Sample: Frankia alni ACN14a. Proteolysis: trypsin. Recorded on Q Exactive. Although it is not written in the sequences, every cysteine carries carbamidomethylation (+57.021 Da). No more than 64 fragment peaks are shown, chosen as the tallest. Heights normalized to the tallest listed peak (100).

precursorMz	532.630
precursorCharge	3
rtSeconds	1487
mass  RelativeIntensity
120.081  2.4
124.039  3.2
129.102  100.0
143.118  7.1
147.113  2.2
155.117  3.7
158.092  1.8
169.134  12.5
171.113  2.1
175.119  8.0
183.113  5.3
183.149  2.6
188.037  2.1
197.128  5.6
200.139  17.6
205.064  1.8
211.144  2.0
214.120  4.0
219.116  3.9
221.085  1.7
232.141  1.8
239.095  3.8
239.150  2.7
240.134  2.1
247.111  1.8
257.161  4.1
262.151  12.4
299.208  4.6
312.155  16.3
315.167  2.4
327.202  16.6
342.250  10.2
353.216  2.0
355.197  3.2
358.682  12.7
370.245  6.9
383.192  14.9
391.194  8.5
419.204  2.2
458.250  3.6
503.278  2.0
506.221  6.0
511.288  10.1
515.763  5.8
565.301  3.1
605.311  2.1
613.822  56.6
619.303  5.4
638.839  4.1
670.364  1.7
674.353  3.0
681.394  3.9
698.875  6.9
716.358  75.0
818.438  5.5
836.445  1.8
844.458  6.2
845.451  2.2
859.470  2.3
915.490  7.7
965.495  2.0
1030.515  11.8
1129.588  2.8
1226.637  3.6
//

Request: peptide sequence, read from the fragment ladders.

Precursor m/z 532.630, charge 3+, neutral mass 1594.868 Da.

The y series is read from the C-terminus and starts from water plus a proton (19.018):
y1 175.119: +156.101 = R
y2 262.151: +87.032 = S
y3 391.194: +129.043 = E
y4 506.221: +115.027 = D
y5 619.303: +113.082 = L/I
y6 716.358: +97.055 = P
y7 844.458: +128.100 = K
y8 915.490: +71.032 = A
y9 1030.515: +115.025 = D
y10 1129.588: +99.073 = V
y11 1226.637: +97.049 = P
The last y ion falls 369.24 short of MH+, which corresponds to a stretch that the mass alone does not identify

We read the b series from the N-terminus, starting from a proton (1.007):
b2 200.139: +199.132 = a gap (could be A + K, in either order)
b3 257.161: +57.022 = G
b4 370.245: +113.084 = L/I
b ion 681.394: +311.149 = a stretch that the mass alone does not identify

The steps fix [199.132 Da]GLPVDAKPLDESR, where a mass stands for residues that they leave open. L = Leu or Ile.

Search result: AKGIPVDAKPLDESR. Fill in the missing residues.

199.132: AK, 199.132 by calculation
Calculated mass 1594.868 Da; observed 1594.868 Da.

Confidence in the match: secure
Marked peaks: y6 (716.358) | y11(2+) (613.822) | b2 (200.139) | internal PVD (312.155) | internal PVDA (383.192) | y6(2+) (358.682) | internal PV-CO (169.134) | y2 (262.151) | y9 (1030.515) | a4 (342.250) | internal PVDAK (511.288) | y3 (391.194) | y1 (175.119) | y8 (915.490) | internal GI-CO (143.118) | y13(2+) (698.875) | b4 (370.245) | y7 (844.458) | y4 (506.221) | y9(2+) (515.763) | internal PV (197.128) | y5 (619.303) | b2-NH3 (183.113) | internal KGI (299.208) | b3 (257.161) | b7 (681.394) | y8(2+) (458.250) | y11 (1226.637) | y10(2+) (565.301) | y10 (1129.588) | b3-H2O (239.150) | internal IP-CO (183.149) | internal DAK (315.167) | internal GI (171.113) | y11-NH3(2+) (605.311) | b3-NH3 (240.134) | b4-NH3 (353.216) | internal IP (211.144) | y1-NH3 (158.092) | y12(2+) (670.364)